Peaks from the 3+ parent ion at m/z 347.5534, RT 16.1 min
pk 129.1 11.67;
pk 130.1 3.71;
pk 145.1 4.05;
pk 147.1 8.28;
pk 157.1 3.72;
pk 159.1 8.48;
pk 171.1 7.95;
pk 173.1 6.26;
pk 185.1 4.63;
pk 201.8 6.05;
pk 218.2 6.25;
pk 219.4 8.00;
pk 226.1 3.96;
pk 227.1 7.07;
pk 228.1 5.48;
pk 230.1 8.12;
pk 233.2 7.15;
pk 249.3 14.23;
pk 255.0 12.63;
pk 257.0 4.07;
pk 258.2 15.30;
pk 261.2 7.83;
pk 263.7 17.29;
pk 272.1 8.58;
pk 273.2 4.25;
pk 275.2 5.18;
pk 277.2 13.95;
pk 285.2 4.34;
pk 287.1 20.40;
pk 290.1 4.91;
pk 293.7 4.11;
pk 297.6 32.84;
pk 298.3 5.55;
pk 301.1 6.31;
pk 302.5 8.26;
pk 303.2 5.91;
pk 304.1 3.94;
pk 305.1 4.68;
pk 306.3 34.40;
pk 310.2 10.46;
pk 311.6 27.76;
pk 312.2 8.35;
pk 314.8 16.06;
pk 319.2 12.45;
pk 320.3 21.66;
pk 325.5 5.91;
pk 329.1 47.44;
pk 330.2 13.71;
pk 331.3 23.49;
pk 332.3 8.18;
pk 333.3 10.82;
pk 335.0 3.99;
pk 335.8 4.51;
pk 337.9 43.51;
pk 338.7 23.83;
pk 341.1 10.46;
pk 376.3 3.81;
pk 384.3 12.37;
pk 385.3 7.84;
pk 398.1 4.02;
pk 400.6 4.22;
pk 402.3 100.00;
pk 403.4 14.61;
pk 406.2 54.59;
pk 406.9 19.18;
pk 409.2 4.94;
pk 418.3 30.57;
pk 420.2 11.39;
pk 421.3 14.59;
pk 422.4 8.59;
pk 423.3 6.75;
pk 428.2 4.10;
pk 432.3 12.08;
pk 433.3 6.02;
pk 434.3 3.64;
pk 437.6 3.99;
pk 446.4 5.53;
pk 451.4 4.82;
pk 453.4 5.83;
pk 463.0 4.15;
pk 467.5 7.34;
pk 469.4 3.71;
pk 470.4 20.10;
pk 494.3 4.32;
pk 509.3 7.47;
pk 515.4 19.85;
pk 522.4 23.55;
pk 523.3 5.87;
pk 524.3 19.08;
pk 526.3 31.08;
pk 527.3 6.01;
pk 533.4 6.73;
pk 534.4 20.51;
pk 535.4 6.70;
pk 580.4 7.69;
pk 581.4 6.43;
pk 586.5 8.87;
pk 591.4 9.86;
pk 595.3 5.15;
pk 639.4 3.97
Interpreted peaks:
  147.1 y1
  218.2 y2
  230.1 b2
  258.2 y5^2
  263.7 b5^2
  310.2 b3-17
  320.3 b6^2
  331.3 y3
  384.3 y4-18
  402.3 y4
  403.4 y4 M+1
  406.2 y8^2
  470.4 y9^2
  515.4 y5
  526.3 b5
  527.3 b5 M+1
  586.5 y6
  639.4 b6
Possible identities:
#1 TKPQAIALAK (99%)
Elemental formula: C47H85N13O13; Mass error: -0.6 ppm

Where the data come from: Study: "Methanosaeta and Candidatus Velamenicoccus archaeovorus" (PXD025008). Differential ultracentrifugation (10 000 S and 100 S), protein extraction, SDS-PAGE with 10 slices per lane, in-gel trypsin digestion, C18 ZipTip cleanup, Easy-nLC II nano-HPLC with LTQ Orbitrap Velos MS/MS. Sample details: run type: fraction series; organism: Methanosaeta and Candidatus Velamenicoccus archaeovorus (enrichment culture); material: cells; medium: methanogenic medium with limonene as carbon source; extract: 10 000 S pellet (10kS cells); fraction: gel slice 02. enzyme=trypsin. Instrument: LTQ Orbitrap Velos, CID. Low-resolution MS/MS; allow 0.5 m/z on fragment masses.